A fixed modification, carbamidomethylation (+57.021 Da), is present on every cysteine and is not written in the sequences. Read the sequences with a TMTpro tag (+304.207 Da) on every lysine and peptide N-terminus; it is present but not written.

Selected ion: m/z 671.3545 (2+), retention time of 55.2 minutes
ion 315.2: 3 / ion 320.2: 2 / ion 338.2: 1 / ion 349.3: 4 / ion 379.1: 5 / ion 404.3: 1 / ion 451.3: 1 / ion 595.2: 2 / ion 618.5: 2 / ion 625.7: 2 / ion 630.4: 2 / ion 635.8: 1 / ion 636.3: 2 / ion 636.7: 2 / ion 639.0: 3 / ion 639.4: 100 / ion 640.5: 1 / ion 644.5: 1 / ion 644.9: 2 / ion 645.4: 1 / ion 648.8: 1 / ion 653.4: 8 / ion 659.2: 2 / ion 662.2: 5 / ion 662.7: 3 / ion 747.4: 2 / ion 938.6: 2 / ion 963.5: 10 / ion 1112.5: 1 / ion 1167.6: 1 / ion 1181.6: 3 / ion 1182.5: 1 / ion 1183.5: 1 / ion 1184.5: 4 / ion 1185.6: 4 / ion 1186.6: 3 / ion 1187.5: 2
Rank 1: SLLETDGM[+15.9949]R
Est. probability: 0.90
Formula: C49[13C]7H97N13[15N]2O20S; Bonds covered: 4 of 8; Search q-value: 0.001; Protein match: Putative cytochrome P450 hydroxylase (KY5_2597, A0A291Q7Z9); Location: 94-102; Protein's organism: Streptomyces formicae; Neutral mass: 1340.694 Da
Assigned peaks:
mz,ion
379.1,y3
618.5,b3
662.2,precursor-H2O^2
747.4,b4
963.5,b6
1167.6,b8

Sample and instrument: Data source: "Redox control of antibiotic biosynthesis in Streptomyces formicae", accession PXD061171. Origin (species): Streptomyces formicae. Conditions of this sample: material: whole-cell biomass; medium: SFM agar; time: 5 days growth. Peptides were generated by digestion with trypsin. For these measurements the instrument was Orbitrap Eclipse and fragmentation was done by CID. Fragment tolerance: 0.5 m/z.